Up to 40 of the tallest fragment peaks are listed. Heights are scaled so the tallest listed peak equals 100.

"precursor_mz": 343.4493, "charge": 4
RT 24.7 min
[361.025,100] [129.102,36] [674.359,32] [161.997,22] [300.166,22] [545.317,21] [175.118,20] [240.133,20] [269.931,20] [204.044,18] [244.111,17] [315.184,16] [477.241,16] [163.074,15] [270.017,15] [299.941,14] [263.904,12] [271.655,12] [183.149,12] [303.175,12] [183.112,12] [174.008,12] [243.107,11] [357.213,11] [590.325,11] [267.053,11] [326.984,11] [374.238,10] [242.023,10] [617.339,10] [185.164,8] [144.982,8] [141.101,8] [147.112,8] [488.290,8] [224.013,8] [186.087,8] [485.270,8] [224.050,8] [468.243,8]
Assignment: KEVQVIEK(gg)QR [99%]
Modified residues: a diglycine remnant of ubiquitin on K8
Elemental formula: C58H103N19O19
Calculated monoisotopic mass: 1369.7678 Da
Mass error: +0.2 ppm
Bond coverage: 6 of 9
Measured neutral mass: 1369.768 Da
Order not shown by the fragments: K1-V3, V5-I6
Peak annotations: 175.118 y1+, 240.133 b2-H2O+, 303.175 y2+, 357.213 b3+, 468.243 b4-NH3+, 485.270 b4+, 545.317 y3+, 590.325 b9-NH3++, 674.359 y4+

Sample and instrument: The sample comes from Mus musculus. The sample: material: tibialis anterior muscle (pooled); extract: diGly (K-ε-GG) ubiquitin remnant peptide enrichment. Protein digestion was performed with trypsin. Instrument used: Orbitrap Fusion Lumos. Fragmentation used: HCD.